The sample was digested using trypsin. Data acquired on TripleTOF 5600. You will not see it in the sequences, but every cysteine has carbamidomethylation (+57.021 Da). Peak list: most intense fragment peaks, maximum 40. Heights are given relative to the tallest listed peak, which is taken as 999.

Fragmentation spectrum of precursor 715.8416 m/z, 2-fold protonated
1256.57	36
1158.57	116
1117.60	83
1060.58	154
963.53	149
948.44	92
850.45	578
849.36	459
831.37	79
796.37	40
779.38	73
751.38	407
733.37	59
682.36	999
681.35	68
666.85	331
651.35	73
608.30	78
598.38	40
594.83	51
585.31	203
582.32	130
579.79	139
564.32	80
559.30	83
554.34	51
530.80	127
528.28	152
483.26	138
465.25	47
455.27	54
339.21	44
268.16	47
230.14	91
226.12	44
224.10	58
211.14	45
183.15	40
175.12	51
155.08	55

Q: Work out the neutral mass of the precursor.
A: Evaluating 2 × (m/z − 1.00728) gives 1429.669 Da.

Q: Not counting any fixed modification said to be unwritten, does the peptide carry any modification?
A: Yes, list phosphorylation on S8.

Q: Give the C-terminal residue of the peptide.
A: Arginine (R).

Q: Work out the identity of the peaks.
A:
175.12,y1
528.28,y4
585.31,y5
682.36,y6
849.36,y7
948.44,y8
1158.57,y10
579.79,y10 2+
608.30,y11 2+
483.26,b6
582.32,b7
1256.57,b13
751.38,y7-H3PO4
831.37,y7-H2O
850.45,y8-H3PO4
963.53,y9-H3PO4
1060.58,y10-H3PO4
530.80,y10-H3PO4 2+
1117.60,y11-H3PO4
559.30,y11-H3PO4 2+
594.83,y12-H3PO4 2+
465.25,b6-H2O
564.32,b7-H2O
651.35,b8-H3PO4
666.85,p-H3PO4 2+
155.08,int GP
183.15,int PL-CO
211.14,int PL
226.12,int PQ
268.16,int GPL

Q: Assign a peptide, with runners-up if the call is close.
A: GSAGPLVS[Phospho]PGPQQR
Probability: 0.99
Next best: none found

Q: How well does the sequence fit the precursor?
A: Calculated m/z 715.8430 implies an error of -2.0 ppm.

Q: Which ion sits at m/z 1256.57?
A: m/z 1256.57 corresponds to b13, i.e. the first 13 residues (GSAGPLVSPGPQQ), charge 1+.

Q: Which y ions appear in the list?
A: y1, y4, y5, y6, y7, y8, y10 and y11.

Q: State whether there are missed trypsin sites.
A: No, none.